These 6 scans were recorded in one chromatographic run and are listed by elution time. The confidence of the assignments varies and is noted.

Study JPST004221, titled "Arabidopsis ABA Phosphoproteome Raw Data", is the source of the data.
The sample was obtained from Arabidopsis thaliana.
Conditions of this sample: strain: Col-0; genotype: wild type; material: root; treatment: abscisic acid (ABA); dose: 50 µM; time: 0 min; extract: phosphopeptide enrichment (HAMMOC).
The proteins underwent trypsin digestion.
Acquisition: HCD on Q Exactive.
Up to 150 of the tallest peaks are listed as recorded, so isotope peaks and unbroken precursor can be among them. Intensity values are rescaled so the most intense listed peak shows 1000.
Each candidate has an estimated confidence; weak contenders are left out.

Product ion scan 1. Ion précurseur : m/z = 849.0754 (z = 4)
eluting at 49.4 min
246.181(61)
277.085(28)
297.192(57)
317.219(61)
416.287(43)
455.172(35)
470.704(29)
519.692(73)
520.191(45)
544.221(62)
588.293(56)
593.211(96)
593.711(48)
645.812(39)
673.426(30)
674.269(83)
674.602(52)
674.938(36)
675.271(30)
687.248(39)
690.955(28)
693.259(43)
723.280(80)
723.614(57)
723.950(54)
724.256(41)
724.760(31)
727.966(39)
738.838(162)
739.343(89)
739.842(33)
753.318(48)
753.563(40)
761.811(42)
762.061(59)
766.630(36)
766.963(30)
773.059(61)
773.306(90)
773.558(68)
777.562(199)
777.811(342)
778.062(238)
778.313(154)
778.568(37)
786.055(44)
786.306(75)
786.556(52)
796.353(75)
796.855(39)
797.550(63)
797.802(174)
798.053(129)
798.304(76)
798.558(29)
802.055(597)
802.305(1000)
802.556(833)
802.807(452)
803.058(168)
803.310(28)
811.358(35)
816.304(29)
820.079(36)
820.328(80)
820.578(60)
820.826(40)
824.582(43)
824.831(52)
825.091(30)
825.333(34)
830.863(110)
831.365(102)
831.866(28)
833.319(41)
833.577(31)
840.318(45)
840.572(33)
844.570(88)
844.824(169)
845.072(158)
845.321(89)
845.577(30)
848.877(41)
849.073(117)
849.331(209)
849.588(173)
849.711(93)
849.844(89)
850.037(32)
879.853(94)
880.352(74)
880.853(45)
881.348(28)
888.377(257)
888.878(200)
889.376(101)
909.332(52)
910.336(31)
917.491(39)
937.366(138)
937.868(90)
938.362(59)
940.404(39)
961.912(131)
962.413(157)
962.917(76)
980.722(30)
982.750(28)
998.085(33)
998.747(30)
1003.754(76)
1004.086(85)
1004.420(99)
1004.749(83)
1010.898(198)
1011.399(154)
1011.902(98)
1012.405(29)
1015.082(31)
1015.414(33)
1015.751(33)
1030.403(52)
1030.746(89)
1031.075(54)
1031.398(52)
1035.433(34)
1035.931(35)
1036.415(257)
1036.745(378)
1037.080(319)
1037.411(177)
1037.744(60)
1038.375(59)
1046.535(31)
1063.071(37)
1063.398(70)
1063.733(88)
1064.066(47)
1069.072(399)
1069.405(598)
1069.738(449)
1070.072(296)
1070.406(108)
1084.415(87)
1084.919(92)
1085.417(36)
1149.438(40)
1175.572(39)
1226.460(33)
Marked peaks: y2 = 246.181, y3 = 317.219, y4 = 416.287, y6 = 673.426, y8 = 917.491, y9 = 1046.535, y10 = 1175.572, y10^2+ = 588.293, y11^2+ = 645.812, y13^2+ = 738.838, y14^2+ = 796.353, y15^2+ = 879.853, y16^2+ = 937.366, y17^2+ = 1010.898, y17^3+ = 674.269, y18^2+ = 1084.415, y18^3+ = 723.280, b11 = 1226.460, b12^2+ = 687.248, y15-H3PO4^2+ = 830.863, y16-H3PO4^2+ = 888.377, y17-H3PO4^2+ = 961.912, y18-H3PO4^2+ = 1035.433, parent-H3PO4^4+ = 824.582, parent-H2O^4+ = 844.570, parent-NH3^4+ = 844.824, parent^4+ = 849.073, internal-PAK = 297.192, y17^3+ isotope = 674.602, y17^3+ 2nd isotope = 674.938, y17^3+ 3rd isotope = 675.271, y18^3+ isotope = 723.614, y18^3+ 2nd isotope = 723.950, y13^2+ isotope = 739.343, y13^2+ 2nd isotope = 739.842, y14^2+ isotope = 796.855, parent-H3PO4^4+ isotope = 824.831, y15-H3PO4^2+ isotope = 831.365, y15-H3PO4^2+ 2nd isotope = 831.866, parent-NH3^4+ isotope = 845.072, parent-NH3^4+ 2nd isotope = 845.321, parent-NH3^4+ 3rd isotope = 845.577, parent^4+ isotope = 849.331, parent^4+ 2nd isotope = 849.588, parent^4+ 3rd isotope = 849.844, y15^2+ isotope = 880.352, y15^2+ 2nd isotope = 880.853, y15^2+ 3rd isotope = 881.348, y16-H3PO4^2+ isotope = 888.878, y16-H3PO4^2+ 2nd isotope = 889.376, y16^2+ isotope = 937.868, y16^2+ 2nd isotope = 938.362, y17-H3PO4^2+ isotope = 962.413, y17-H3PO4^2+ 2nd isotope = 962.917, y17^2+ isotope = 1011.399, y17^2+ 2nd isotope = 1011.902, y17^2+ 3rd isotope = 1012.405, y18-H3PO4^2+ isotope = 1035.931, y18^2+ isotope = 1084.919, y18^2+ 2nd isotope = 1085.417
Peptide: ST[Phospho]PAKNSDSEEM[Oxidation]FDS[Phospho]DGEDEEEDKEVAVK 35%; or S[Phospho]TPAKNSDSEEM[Oxidation]FDS[Phospho]DGEDEEEDKEVAVK 35%; or STPAKNS[Phospho]DSEEM[Oxidation]FDS[Phospho]DGEDEEEDKEVAVK 20%; or STPAKNSDS[Phospho]EEM[Oxidation]FDS[Phospho]DGEDEEEDKEVAVK 5%

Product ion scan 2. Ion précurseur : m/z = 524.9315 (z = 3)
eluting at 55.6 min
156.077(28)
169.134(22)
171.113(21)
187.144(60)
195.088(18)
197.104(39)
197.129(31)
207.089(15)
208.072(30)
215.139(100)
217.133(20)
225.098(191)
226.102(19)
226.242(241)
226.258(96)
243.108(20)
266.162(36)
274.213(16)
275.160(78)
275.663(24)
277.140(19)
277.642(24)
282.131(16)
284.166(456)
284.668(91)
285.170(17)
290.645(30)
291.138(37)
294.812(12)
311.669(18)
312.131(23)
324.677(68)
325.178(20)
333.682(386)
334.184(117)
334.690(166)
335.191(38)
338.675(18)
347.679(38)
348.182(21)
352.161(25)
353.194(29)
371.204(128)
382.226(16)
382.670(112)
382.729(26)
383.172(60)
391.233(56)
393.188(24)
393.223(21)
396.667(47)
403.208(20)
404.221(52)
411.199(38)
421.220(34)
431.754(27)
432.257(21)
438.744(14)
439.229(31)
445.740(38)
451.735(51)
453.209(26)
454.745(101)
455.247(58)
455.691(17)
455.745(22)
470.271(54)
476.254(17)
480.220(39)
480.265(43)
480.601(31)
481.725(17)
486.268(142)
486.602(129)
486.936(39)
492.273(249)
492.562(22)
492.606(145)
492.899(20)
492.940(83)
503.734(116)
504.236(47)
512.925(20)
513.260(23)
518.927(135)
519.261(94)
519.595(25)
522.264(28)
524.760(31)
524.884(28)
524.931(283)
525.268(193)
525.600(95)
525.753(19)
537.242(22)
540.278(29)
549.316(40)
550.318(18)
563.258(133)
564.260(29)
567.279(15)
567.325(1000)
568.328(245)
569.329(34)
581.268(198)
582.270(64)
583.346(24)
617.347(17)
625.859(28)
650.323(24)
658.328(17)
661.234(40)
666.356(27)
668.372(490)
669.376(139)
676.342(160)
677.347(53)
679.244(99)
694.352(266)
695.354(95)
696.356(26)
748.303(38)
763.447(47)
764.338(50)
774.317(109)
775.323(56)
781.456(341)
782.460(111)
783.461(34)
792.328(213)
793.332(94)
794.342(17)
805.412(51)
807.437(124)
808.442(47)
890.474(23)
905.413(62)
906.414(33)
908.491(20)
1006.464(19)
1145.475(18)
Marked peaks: y3 = 371.204, y4 = 470.271, y5 = 567.325, y6 = 668.372, y6^2+ = 334.690, y7 = 781.456, y7^2+ = 391.233, y11^3+ = 421.220, b2 = 225.098, b3 = 312.131, b4 = 411.199, b6 = 679.244, b7 = 792.328, b7^2+ = 396.667, b8 = 905.413, b8^2+ = 453.209, b9 = 1006.464, b9^2+ = 503.734, y2-H2O = 266.162, y3-H2O = 353.194, y5-H2O = 549.316, y5-H2O^2+ = 275.160, y7-H2O = 763.447, y7-H2O^2+ = 382.226, y12-H3PO4^2+ = 625.859, b2-H2O = 207.089, b4-H2O = 393.188, b5-H3PO4 = 480.220, b6-H3PO4 = 581.268, b6-H2O = 661.234, b6-H3PO4^2+ = 291.138, b7-H3PO4 = 694.352, b7-H2O = 774.317, b7-H3PO4^2+ = 347.679, b8-H3PO4 = 807.437, b8-H3PO4^2+ = 404.221, b9-H3PO4 = 908.491, b9-H3PO4^2+ = 454.745, a2 = 197.104, a7 = 764.338, parent-H3PO4^3+ = 492.273, parent-H2O^3+ = 518.927, parent^3+ = 524.931, internal-PV-CO = 169.134, internal-TI-CO = 187.144, internal-PV = 197.129, internal-TI = 215.139, b2 isotope = 226.102, y5-H2O^2+ isotope = 275.663, y6^2+ isotope = 335.191, b7-H3PO4^2+ isotope = 348.182, b9-H3PO4^2+ isotope = 455.247, b9-H3PO4^2+ 2nd isotope = 455.745, parent-H3PO4^3+ isotope = 492.606, parent-H3PO4^3+ 2nd isotope = 492.940, b9^2+ isotope = 504.236, parent-H2O^3+ isotope = 519.261, parent-H2O^3+ 2nd isotope = 519.595, parent^3+ isotope = 525.268, parent^3+ 2nd isotope = 525.600, y5-H2O isotope = 550.318, y5 isotope = 568.328, y5 2nd isotope = 569.329, b6-H3PO4 isotope = 582.270, y6 isotope = 669.376, b7-H3PO4 isotope = 695.354, b7-H3PO4 2nd isotope = 696.356, b7-H2O isotope = 775.323, y7 isotope = 782.460, y7 2nd isotope = 783.461, b7 isotope = 793.332, b7 2nd isotope = 794.342, b8-H3PO4 isotope = 808.442, b8 isotope = 906.414
Peptide: SHSVS[Phospho]TILTPVSHK 98%
Modifications: phosphorylation on S5

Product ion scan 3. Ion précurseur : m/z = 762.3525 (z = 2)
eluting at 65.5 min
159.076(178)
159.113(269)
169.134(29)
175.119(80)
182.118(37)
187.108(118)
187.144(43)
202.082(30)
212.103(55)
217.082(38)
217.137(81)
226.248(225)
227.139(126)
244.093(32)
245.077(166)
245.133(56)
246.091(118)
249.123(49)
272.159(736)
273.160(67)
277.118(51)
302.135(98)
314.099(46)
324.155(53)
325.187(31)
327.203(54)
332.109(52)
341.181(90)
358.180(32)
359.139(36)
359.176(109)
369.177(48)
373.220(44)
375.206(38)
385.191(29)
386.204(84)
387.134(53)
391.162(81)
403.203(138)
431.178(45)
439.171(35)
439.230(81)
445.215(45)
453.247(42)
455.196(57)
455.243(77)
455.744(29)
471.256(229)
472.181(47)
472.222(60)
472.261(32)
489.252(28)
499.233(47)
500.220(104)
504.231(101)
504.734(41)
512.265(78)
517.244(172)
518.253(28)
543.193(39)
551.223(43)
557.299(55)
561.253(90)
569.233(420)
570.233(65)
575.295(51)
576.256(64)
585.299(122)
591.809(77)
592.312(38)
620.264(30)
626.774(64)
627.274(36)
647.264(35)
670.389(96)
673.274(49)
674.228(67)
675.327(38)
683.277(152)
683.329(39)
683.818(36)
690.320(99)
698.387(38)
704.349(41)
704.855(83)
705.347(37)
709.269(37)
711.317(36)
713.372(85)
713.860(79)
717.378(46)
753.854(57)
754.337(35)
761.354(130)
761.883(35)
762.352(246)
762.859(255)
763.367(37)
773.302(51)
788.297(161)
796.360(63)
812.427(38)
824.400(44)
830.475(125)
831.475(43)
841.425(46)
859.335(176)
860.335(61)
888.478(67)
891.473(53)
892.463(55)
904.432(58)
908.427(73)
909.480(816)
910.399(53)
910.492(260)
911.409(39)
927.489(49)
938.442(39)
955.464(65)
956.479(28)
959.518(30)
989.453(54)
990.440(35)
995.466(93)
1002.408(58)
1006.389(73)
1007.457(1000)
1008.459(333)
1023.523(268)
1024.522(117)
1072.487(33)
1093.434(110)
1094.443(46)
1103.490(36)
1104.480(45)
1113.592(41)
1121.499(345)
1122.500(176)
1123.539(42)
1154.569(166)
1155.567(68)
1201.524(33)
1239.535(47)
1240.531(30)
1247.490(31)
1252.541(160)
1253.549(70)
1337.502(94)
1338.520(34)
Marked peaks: y4 = 472.181, y5 = 569.233, y6 = 683.277, y7 = 796.360, y8 = 910.399, y9 = 1007.457, y9^2+ = 504.231, y10 = 1121.499, y10^2+ = 561.253, y11 = 1252.541, y11^2+ = 626.774, b2 = 159.076, b3 = 272.159, b4 = 403.203, b5 = 517.244, b8 = 841.425, b9 = 955.464, y5-H3PO4 = 471.256, y5-H2O = 551.223, y6-H3PO4 = 585.299, y7-H3PO4 = 698.387, y8-H3PO4 = 812.427, y9-H3PO4 = 909.480, y9-H2O = 989.453, y9-H3PO4^2+ = 455.243, y10-H3PO4 = 1023.523, y10-H2O = 1103.490, y10-NH3 = 1104.480, y10-H3PO4^2+ = 512.265, y11-H3PO4 = 1154.569, b4-H2O = 385.191, b5-H2O = 499.233, b5-NH3 = 500.220, b7-NH3 = 711.317, b8-NH3 = 824.400, b9-NH3 = 938.442, a4 = 375.206, a5 = 489.252, parent^2+ = 762.352, internal-NP = 212.103, internal-LM-CO = 217.137, internal-LM = 245.133, internal-MN = 246.091, internal-PNL = 325.187, internal-LMN = 359.176, internal-NPNL = 439.230, b3 isotope = 273.160, y9-H3PO4^2+ isotope = 455.744, y5-H3PO4 isotope = 472.261, y9^2+ isotope = 504.734, y5 isotope = 570.233, y11^2+ isotope = 627.274, parent^2+ isotope = 762.859, parent^2+ 2nd isotope = 763.367, y8 isotope = 911.409, y9 isotope = 1008.459, y10-H3PO4 isotope = 1024.522, y10 isotope = 1122.500, y11-H3PO4 isotope = 1155.567, y11 isotope = 1253.549
Peptide: SALMNPNLNPTGS[Phospho]K 98%
Modifications: phosphorylation on S13

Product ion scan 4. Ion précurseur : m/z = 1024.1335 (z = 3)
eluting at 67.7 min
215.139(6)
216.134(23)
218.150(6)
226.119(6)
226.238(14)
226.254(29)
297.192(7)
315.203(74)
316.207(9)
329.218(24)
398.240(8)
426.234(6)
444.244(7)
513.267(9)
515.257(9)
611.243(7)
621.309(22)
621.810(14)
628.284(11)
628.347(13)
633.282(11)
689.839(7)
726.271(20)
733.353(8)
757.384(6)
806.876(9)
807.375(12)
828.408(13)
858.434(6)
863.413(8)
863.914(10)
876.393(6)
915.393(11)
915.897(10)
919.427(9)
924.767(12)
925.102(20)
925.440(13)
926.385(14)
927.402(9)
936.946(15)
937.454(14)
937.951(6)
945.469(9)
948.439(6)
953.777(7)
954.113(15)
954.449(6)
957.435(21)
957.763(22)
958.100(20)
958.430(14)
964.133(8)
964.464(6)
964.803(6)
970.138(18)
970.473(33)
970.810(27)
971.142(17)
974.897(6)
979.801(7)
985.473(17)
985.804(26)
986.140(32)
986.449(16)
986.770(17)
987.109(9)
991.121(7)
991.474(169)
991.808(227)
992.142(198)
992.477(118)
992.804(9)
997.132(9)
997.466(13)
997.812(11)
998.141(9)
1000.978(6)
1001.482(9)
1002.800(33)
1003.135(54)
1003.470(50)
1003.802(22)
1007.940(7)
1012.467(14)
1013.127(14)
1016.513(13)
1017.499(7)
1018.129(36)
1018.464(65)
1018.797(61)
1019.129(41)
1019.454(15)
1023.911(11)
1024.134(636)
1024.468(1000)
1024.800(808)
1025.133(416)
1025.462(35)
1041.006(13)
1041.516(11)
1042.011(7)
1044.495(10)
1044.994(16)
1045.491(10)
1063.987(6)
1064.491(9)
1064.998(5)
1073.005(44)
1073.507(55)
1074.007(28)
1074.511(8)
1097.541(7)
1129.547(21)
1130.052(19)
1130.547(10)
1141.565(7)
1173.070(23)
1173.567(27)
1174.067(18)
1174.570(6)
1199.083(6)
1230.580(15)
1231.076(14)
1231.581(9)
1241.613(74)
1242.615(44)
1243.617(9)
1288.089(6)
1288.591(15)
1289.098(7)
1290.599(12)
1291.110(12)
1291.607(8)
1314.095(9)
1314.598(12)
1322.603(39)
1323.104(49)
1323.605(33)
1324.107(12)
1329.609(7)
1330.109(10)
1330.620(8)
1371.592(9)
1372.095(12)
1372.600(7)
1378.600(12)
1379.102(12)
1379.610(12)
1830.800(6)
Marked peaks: y2 = 218.150, y3 = 315.203, y4 = 444.244, y7 = 757.384, y8 = 858.434, y9 = 945.469, y12 = 1241.613, y12^2+ = 621.309, y13^2+ = 689.839, y14^2+ = 733.353, y15^2+ = 806.876, y16^2+ = 863.413, y17^2+ = 936.946, y18^2+ = 1000.978, y19^2+ = 1044.495, y20^2+ = 1073.005, y21^2+ = 1129.547, y22^2+ = 1173.070, y23^2+ = 1230.580, y24^2+ = 1288.089, y25^2+ = 1371.592, b3 = 329.218, b5 = 611.243, b6 = 726.271, b8 = 926.385, b16^2+ = 915.393, b25^2+ = 1378.600, y3-H2O = 297.192, y4-H2O = 426.234, y20-CH4SO^2+ = 1041.006, y20-NH3^2+ = 1064.491, y21-CH4SO^2+ = 1097.541, y25-H3PO4^2+ = 1322.603, b4-H3PO4 = 398.240, b5-H3PO4 = 513.267, b8-H3PO4 = 828.408, b25-H3PO4^2+ = 1329.609, parent-H3PO4^3+ = 991.474, parent-CH4SO^3+ = 1002.800, parent-H2O^3+ = 1018.129, parent^3+ = 1024.134, internal-SK = 216.134, internal-PQ = 226.119, y3 isotope = 316.207, y12^2+ isotope = 621.810, y15^2+ isotope = 807.375, y16^2+ isotope = 863.914, b16^2+ isotope = 915.897, y17^2+ isotope = 937.454, y17^2+ 2nd isotope = 937.951, parent-H3PO4^3+ isotope = 991.808, parent-H3PO4^3+ 2nd isotope = 992.142, parent-H3PO4^3+ 3rd isotope = 992.477, y18^2+ isotope = 1001.482, parent-CH4SO^3+ isotope = 1003.135, parent-CH4SO^3+ 2nd isotope = 1003.470, parent-CH4SO^3+ 3rd isotope = 1003.802, parent-H2O^3+ isotope = 1018.464, parent-H2O^3+ 2nd isotope = 1018.797, parent-H2O^3+ 3rd isotope = 1019.129, parent^3+ isotope = 1024.468, parent^3+ 2nd isotope = 1024.800, parent^3+ 3rd isotope = 1025.133, y20-CH4SO^2+ isotope = 1041.516, y20-CH4SO^2+ 2nd isotope = 1042.011, y19^2+ isotope = 1044.994, y19^2+ 2nd isotope = 1045.491, y20-NH3^2+ isotope = 1064.998, y20^2+ isotope = 1073.507, y20^2+ 2nd isotope = 1074.007, y20^2+ 3rd isotope = 1074.511, y21^2+ isotope = 1130.052, y21^2+ 2nd isotope = 1130.547, y22^2+ isotope = 1173.567, y22^2+ 2nd isotope = 1174.067, y22^2+ 3rd isotope = 1174.570, y23^2+ isotope = 1231.076, y23^2+ 2nd isotope = 1231.581, y12 isotope = 1242.615, y12 2nd isotope = 1243.617, y24^2+ isotope = 1288.591, y24^2+ 2nd isotope = 1289.098, y25-H3PO4^2+ isotope = 1323.104, y25-H3PO4^2+ 2nd isotope = 1323.605, y25-H3PO4^2+ 3rd isotope = 1324.107, b25-H3PO4^2+ isotope = 1330.109, b25-H3PO4^2+ 2nd isotope = 1330.620, y25^2+ isotope = 1372.095, y25^2+ 2nd isotope = 1372.600, b25^2+ isotope = 1379.102, b25^2+ 2nd isotope = 1379.610
Peptide: LSKS[Phospho]DDSLGSQFLM[Oxidation]SHPQASTGQQEPAK 95%
Modifications: phosphorylation on S4 and oxidation on M14

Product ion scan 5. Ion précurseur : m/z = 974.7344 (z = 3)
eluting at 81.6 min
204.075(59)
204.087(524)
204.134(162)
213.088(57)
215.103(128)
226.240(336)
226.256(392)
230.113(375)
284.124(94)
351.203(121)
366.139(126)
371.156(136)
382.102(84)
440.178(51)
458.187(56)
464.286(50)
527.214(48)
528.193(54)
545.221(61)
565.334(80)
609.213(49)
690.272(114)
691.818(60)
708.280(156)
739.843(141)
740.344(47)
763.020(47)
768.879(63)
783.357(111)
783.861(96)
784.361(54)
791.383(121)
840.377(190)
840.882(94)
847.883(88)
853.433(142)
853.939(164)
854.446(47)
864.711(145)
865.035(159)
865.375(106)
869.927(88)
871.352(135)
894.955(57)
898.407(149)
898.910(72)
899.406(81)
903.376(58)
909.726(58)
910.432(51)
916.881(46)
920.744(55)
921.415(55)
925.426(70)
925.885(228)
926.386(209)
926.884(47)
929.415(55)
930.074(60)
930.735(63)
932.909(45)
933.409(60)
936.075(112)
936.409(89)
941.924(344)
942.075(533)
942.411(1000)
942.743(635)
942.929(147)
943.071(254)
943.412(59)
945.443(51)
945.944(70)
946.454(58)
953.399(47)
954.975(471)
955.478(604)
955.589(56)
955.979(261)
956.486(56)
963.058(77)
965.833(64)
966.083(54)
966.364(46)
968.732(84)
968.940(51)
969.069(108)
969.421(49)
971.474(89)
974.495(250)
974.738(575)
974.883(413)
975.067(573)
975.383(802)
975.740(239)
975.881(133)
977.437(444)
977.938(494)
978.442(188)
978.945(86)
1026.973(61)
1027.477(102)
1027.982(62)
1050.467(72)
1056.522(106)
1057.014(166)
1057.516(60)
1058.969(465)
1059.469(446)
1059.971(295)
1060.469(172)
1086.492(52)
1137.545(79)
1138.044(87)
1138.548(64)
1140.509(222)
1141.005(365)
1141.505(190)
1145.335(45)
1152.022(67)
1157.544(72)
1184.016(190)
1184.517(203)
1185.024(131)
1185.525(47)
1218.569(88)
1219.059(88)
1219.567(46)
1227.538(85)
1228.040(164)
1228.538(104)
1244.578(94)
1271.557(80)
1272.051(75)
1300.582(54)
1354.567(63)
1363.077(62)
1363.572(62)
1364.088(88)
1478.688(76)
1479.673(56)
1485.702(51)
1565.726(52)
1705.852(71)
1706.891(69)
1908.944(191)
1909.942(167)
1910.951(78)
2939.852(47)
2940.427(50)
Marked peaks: y2 = 204.134, y3 = 351.203, y4 = 464.286, y5 = 565.334, y8 = 971.474, y9 = 1086.492, y10 = 1157.544, y11 = 1244.578, y13 = 1478.688, y13^2+ = 739.843, y14 = 1565.726, y14^2+ = 783.357, y15^2+ = 847.883, y16^2+ = 898.407, y17^2+ = 941.924, y18^2+ = 977.437, y19^2+ = 1058.969, y20^2+ = 1140.509, y21^2+ = 1184.016, y22^2+ = 1227.538, y24^2+ = 1354.567, b2 = 215.103, b3 = 382.102, y17-H2O^2+ = 932.909, y17-NH3^2+ = 933.409, y18-CH4SO^2+ = 945.443, y18-NH3^2+ = 968.940, y19-CH4SO^2+ = 1026.973, y19-NH3^2+ = 1050.467, y21-CH4SO^2+ = 1152.022, y25-H3PO4^2+ = 1363.077, b3-H3PO4 = 284.124, b4-H3PO4 = 371.156, b5-H3PO4 = 458.187, b6-H3PO4 = 545.221, b7-H3PO4 = 708.280, b8-H3PO4 = 871.352, parent-H3PO4^3+ = 942.075, parent-CH4SO^3+ = 953.399, parent-H2O^3+ = 968.732, parent^3+ = 974.738, y13^2+ isotope = 740.344, y14^2+ isotope = 783.861, y14^2+ 2nd isotope = 784.361, y16^2+ isotope = 898.910, y16^2+ 2nd isotope = 899.406, parent-H3PO4^3+ isotope = 942.411, parent-H3PO4^3+ 2nd isotope = 942.743, parent-H3PO4^3+ 3rd isotope = 943.071, y18-CH4SO^2+ isotope = 945.944, y18-CH4SO^2+ 2nd isotope = 946.454, parent-H2O^3+ isotope = 969.069, parent^3+ isotope = 975.067, y18^2+ isotope = 977.938, y18^2+ 2nd isotope = 978.442, y18^2+ 3rd isotope = 978.945, y19-CH4SO^2+ isotope = 1027.477, y19-CH4SO^2+ 2nd isotope = 1027.982, y19^2+ isotope = 1059.469, y19^2+ 2nd isotope = 1059.971, y19^2+ 3rd isotope = 1060.469, y20^2+ isotope = 1141.005, y20^2+ 2nd isotope = 1141.505, y21^2+ isotope = 1184.517, y21^2+ 2nd isotope = 1185.024, y21^2+ 3rd isotope = 1185.525, y22^2+ isotope = 1228.040, y22^2+ 2nd isotope = 1228.538, y25-H3PO4^2+ isotope = 1363.572
Peptide: VDS[Phospho]SSSYYASTESPHSADMQM[Oxidation]TLFGK 50%; or VDS[Phospho]SSSYYASTESPHSADM[Oxidation]QMTLFGK 45%

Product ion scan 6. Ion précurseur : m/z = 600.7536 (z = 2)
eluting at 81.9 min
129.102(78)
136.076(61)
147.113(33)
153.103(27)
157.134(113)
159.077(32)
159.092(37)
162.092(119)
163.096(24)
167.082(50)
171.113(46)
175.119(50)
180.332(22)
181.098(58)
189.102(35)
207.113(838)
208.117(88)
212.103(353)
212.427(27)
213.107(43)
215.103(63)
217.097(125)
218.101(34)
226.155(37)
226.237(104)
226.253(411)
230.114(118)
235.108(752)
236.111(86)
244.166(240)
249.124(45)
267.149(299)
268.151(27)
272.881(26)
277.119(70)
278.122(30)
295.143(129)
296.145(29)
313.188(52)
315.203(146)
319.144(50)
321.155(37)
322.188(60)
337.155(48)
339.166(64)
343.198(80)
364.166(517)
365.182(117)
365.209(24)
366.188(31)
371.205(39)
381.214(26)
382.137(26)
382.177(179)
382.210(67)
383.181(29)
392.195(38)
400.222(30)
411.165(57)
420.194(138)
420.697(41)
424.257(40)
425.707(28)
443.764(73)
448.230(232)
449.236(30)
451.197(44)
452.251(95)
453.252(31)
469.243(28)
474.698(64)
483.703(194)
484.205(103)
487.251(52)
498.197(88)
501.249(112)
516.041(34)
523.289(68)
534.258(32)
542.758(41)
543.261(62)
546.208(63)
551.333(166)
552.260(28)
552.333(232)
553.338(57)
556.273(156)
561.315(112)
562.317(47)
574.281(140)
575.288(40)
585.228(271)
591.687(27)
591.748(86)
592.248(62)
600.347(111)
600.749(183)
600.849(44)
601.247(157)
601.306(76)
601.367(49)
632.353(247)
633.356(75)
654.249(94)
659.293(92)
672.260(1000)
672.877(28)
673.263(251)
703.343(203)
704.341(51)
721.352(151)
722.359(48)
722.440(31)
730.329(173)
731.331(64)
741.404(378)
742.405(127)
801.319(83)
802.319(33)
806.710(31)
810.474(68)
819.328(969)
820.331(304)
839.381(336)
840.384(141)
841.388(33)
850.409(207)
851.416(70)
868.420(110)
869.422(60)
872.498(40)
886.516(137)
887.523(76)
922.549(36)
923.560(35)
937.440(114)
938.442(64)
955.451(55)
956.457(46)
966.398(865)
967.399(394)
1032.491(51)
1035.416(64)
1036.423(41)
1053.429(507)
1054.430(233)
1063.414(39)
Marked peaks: y1 = 147.113, y2 = 244.166, y3 = 411.165, y4 = 498.197, y5 = 585.228, y6 = 672.260, y7 = 819.328, y8 = 966.398, y8^2+ = 483.703, y9 = 1053.429, b2 = 235.108, b3 = 382.177, y1-H2O = 129.102, y2-H2O = 226.155, y3-H3PO4 = 313.188, y4-H3PO4 = 400.222, y5-H3PO4 = 487.251, y6-H3PO4 = 574.281, y6-H2O = 654.249, y7-H3PO4 = 721.352, y7-H2O = 801.319, y8-H3PO4 = 868.420, y8-H2O^2+ = 474.698, y9-H3PO4 = 955.451, y9-H2O = 1035.416, b2-H2O = 217.097, b3-H2O = 364.166, a2 = 207.113, parent-H2O^2+ = 591.748, parent^2+ = 600.749, internal-FF-CO = 267.149, internal-FF = 295.143, a2 isotope = 208.117, b2-H2O isotope = 218.101, b2 isotope = 236.111, internal-FF-CO isotope = 268.151, internal-FF isotope = 296.145, b3 isotope = 383.181, y8^2+ isotope = 484.205, y6-H3PO4 isotope = 575.288, parent-H2O^2+ isotope = 592.248, parent^2+ isotope = 601.247, y6 isotope = 673.263, y7-H3PO4 isotope = 722.359, y7-H2O isotope = 802.319, y7 isotope = 820.331, y8-H3PO4 isotope = 869.422, y9-H3PO4 isotope = 956.457, y8 isotope = 967.399, y9-H2O isotope = 1036.423, y9 isotope = 1054.430
Peptide: FSFFSSSS[Phospho]PK 99%
Modifications: phosphorylation on S8